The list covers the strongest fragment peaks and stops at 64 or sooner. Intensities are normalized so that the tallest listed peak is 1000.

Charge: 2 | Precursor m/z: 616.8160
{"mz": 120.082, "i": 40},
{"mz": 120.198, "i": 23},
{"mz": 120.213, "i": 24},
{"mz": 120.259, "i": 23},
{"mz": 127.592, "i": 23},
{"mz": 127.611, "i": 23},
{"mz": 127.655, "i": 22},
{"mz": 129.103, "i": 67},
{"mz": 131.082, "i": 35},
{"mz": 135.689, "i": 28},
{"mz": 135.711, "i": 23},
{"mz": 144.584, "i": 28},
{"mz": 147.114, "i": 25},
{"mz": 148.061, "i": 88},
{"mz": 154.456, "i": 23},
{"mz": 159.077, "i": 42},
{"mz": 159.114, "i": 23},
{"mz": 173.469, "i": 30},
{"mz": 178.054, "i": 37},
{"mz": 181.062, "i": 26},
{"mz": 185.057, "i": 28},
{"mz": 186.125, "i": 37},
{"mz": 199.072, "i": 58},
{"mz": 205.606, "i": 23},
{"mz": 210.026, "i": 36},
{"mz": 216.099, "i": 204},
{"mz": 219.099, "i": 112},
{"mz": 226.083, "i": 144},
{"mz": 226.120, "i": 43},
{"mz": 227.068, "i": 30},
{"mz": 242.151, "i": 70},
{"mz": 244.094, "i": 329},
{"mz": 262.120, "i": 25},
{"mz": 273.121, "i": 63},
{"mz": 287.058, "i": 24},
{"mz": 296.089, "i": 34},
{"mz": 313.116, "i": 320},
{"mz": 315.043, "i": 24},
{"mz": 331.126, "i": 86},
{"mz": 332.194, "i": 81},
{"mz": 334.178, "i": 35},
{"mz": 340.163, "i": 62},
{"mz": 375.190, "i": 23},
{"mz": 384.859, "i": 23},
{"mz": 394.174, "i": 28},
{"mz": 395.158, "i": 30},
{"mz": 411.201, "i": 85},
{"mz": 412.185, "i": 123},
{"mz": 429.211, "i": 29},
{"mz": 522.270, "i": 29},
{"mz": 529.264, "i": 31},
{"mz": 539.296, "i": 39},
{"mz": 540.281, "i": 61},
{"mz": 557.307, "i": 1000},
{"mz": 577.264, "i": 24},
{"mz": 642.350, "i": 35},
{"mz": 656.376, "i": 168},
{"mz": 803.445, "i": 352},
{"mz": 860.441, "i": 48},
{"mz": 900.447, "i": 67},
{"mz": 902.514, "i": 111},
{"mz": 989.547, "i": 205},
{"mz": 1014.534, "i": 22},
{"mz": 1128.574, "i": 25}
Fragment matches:
147.114	y1
332.194	y3
557.307	y5
656.376	y6
803.445	y7
902.514	y8
989.547	y9
244.094	b2
331.126	b3
577.264	b5
129.103	y1-H2O
540.281	y5-NH3
226.083	b2-H2O
227.068	b2-NH3
313.116	b3-H2O
412.185	b4-H2O
216.099	a2
226.120	int PQ
334.178	int SVF
340.163	int PQN
411.201	int PQNA
120.082	imm F
Peptide: NESVFVPQNAK, probability 99%
Mods: none
Formula: C54H85N15O18
Calculated mass: 1231.6197 Da
Error: -1.8 ppm
Intensity explained: 71%
Bonds covered: 7 of 10
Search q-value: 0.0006
Source protein: mannose-1-phosphate guanylyltransferase (cpsB, A0A2C9CKK9)
Residues: 434-444
Measured neutral mass: 1231.617 Da
Residues the ladder does not order: N1-E2, P7-Q8, N9-A10

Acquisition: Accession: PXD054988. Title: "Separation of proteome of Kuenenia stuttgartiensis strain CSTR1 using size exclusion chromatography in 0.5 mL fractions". The material is from Candidatus Kuenenia stuttgartensis. Experimental condition: run type: fraction series; strain: CSTR1; material: cell extract; extract: size exclusion fraction F3 (0.5 mL); fraction: F3. Enzyme used for proteolysis: trypsin. Spectra were recorded on Orbitrap Fusion using HCD fragmentation.